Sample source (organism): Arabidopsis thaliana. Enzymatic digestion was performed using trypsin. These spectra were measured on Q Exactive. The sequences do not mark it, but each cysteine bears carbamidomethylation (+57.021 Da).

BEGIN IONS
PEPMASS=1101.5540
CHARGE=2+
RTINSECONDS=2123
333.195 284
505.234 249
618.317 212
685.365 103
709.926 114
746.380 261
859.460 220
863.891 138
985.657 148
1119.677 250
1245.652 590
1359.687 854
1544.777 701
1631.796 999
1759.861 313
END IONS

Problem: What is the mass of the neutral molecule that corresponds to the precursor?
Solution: The neutral mass is 2201.093 Da, from (m/z − 1.00728) × 2.

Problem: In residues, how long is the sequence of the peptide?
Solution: Number of residues: 21.

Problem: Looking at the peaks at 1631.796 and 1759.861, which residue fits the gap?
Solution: Difference 128.065, in line with glutamine (Q) (residue mass 128.059).

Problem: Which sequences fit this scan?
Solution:
- LESIQSNANGDTLLQLGDGTR (confident)

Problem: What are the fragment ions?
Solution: y3 at 333.195, y5 at 505.234, y6 at 618.317, y7 at 746.380, y8 at 859.460, y12 at 1245.652, y13 at 1359.687, y15 at 1544.777, y16 at 1631.796, y17 at 1759.861

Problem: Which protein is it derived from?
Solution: CTF2A (Q9ZSN8), residues 176 to 196; it is shared, with other genes numbering 6.

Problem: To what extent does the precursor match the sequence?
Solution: The computed m/z is 1101.5535; the error is therefore +0.5 ppm.

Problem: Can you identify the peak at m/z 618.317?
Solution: m/z 618.317 is due to y6, that is, the last 6 residues (LGDGTR), charge 1+.